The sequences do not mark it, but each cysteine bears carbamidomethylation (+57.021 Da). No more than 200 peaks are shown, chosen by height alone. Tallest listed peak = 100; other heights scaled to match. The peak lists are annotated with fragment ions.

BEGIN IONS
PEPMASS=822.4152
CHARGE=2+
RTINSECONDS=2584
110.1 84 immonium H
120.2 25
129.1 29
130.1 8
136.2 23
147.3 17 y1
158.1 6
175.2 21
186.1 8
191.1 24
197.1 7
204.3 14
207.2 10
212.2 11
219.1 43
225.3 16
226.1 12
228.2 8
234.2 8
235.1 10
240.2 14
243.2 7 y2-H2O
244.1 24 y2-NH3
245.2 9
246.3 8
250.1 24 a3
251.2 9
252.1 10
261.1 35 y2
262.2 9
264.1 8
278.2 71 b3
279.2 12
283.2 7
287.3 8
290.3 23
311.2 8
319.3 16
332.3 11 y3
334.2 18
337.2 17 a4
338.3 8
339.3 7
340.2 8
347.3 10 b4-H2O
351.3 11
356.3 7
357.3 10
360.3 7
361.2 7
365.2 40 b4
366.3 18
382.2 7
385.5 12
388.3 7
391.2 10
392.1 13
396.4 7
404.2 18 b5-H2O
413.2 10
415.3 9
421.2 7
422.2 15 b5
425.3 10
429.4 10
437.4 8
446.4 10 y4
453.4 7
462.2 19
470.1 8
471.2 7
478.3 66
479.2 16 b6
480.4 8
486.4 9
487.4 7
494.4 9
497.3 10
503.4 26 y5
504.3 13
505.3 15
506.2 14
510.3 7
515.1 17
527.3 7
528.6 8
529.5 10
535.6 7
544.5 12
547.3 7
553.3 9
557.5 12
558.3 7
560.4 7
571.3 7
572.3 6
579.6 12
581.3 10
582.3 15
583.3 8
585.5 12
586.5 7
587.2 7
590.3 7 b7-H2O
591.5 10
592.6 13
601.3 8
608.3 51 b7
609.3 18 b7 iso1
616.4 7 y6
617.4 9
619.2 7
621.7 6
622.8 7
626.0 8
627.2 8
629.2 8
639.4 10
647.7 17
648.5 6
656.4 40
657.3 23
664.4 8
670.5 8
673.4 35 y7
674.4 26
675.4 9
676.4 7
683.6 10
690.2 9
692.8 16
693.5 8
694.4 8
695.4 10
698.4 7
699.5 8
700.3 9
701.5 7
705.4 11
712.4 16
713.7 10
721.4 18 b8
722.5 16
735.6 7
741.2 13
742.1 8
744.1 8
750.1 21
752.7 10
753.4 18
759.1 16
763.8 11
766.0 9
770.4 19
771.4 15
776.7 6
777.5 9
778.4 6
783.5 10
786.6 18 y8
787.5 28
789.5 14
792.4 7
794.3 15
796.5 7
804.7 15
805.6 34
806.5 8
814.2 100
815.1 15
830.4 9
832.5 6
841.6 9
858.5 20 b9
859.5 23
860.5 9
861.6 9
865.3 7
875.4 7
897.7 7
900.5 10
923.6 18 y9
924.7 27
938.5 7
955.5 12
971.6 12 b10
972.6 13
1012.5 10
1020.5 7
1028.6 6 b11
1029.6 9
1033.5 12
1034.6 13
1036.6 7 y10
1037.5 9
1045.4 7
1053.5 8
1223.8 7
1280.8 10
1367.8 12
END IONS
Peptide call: [Delta:H(2)C(2)]-GGHSGGEIHLGLGNANK [0.85]
Mods: an acetaldehyde adduct on the N-terminus; Mass error: -1.0 ppm; Matched intensity: 24%; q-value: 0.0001; Order not shown by the fragments: G1-H3

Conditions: Conditions of this sample: organism: Salmonella enterica serovar Typhimurium; material: cells; medium: M9CA medium with glucose. Proteolytic enzyme: trypsin. Instrument of acquisition: Orbitrap Fusion Lumos. Fragment masses are of low resolution, good to about 0.5 m/z.